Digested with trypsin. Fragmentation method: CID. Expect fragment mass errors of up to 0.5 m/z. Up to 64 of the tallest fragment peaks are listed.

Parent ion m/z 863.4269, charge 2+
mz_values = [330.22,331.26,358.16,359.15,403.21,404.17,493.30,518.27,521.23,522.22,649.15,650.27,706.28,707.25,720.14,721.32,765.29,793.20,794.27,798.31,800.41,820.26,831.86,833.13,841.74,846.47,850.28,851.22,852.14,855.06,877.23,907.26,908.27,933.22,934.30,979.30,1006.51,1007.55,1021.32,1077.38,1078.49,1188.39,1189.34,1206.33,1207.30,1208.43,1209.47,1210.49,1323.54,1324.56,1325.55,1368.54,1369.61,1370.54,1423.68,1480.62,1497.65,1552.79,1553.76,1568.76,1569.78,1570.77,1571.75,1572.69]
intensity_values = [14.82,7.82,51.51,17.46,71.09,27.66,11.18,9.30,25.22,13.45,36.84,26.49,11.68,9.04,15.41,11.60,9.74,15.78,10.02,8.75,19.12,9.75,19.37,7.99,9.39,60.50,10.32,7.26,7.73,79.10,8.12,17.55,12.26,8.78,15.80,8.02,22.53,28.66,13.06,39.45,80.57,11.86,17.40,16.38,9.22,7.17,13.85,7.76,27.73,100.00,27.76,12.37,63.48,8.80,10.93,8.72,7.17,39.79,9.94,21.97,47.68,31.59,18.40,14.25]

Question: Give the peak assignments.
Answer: 403.21: y3 | 358.16: b1 | 1077.38: y11 | 649.15: y5 or b3 | 1323.54: b11 | 521.23: b2 | 1006.51: b8 | 907.26: b7 | 359.15: b1 isotope | 793.20: b5 | 720.14: y6 | 330.22: a1 | 1368.54: y13 | 908.27: b7 isotope | 1188.39: y12-NH3 | 706.28: b4 | 493.30: a2 | 850.28: b6 | 794.27: b5 isotope | 765.29: a5 | 518.27: y4 | 933.22: y9 | 833.13: b6-NH3 | 851.22: b6 isotope

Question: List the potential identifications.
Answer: (tmt)-QYQGSGGVAMDVER (99%)

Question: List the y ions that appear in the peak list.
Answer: y3, y4, y6, y9, y11 and y13.

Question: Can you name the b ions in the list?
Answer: b1, b2, b4, b5, b6, b7, b8 and b11.